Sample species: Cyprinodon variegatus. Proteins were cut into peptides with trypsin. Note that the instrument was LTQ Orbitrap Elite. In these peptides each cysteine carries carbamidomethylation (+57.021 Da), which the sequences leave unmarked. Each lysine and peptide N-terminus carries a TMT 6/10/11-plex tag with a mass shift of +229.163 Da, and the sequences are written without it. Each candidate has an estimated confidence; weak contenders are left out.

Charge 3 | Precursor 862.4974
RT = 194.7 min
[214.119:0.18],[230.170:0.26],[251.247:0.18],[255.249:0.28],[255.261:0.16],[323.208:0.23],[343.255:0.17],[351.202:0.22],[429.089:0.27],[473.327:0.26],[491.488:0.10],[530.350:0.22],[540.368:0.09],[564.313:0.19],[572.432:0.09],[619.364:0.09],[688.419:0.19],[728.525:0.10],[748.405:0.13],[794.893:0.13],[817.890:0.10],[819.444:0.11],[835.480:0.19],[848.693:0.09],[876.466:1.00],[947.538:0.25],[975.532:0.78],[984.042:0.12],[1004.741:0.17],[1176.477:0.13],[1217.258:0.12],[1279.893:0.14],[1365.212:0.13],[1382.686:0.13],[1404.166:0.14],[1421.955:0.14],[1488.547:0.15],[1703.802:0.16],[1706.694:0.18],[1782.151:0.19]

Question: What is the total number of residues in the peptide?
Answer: It has 21 residues.

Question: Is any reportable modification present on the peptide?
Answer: Modifications to report: none.

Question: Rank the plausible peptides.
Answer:
  LFEEAGVPPGVVNIVFGTGPK (prob. 0.99)

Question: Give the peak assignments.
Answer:
473.33,y2
530.35,y3
688.42,y5
835.48,y6
343.26,b1
619.36,b3
748.41,b4
819.44,b5
876.47,b6
975.53,b7
947.54,a7
351.20,internal GVPP
564.31,internal PPGVVN
230.17,whole tag